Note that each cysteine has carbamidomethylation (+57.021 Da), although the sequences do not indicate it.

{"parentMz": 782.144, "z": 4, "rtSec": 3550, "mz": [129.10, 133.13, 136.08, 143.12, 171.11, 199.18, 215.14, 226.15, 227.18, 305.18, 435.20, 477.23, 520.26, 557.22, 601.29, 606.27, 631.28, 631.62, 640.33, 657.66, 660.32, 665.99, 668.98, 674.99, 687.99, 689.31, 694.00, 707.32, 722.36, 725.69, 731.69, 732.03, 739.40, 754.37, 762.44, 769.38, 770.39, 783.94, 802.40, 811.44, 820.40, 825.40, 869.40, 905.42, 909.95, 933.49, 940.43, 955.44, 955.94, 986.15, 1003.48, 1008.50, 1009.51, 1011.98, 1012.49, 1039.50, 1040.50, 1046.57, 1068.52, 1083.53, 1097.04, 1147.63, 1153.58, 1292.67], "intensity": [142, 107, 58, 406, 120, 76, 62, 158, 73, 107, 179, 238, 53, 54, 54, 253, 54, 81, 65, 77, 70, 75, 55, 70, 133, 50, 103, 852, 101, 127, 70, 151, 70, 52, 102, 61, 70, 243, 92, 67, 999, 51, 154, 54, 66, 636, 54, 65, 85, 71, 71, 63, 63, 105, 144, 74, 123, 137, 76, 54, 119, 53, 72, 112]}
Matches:
#1 GIPKLDDANDAGGKHSLECTLILTEGDSAK 90%
Modified residues: only the fixed ones | Theoretical neutral mass: 3124.5347 Da | Cleavages seen: 13 of 29 | Organism: Homo sapiens | Order not shown by the fragments: G1-I2, P3-D7, A8-D10, G12-E18, G26-D27, S28-K30
Annotated peaks: {"y3": 305.18, "y5": 477.23, "y6": 606.27, "y7": 707.32, "y8": 820.40, "y9": 933.49, "y10": 1046.57, "y11": 1147.63, "y19^2": 1008.50, "b2": 171.11, "b7": 739.40, "b10": 1039.50, "b10^2": 520.26, "b18^2": 909.95, "b19^3": 660.32, "b20^2": 1040.50, "b20^3": 694.00, "b21^2": 1097.04, "b21^3": 731.69, "b22^2": 1153.58, "b22^3": 769.38, "y1-H2O": 129.10, "y7-H2O": 689.31, "y8-H2O": 802.40, "a2": 143.12, "int. LI-CO": 199.18, "int. TL": 215.14, "int. PK": 226.15, "int. LI": 227.18, "int. PKLDDA": 640.33, "b21^3 13C": 732.03}

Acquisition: The specimen is from Homo sapiens. Conditions of this sample: extract: whole proteome; method: triplex SILAC (light/medium/heavy), basic reversed-phase fractionation, Q Exactive; silac mix: light DMSO, medium lenalidomide 1 uM, heavy lenalidomide 10 uM; fraction: 03. Digestion was done with trypsin. MS2 fragmentation method: HCD.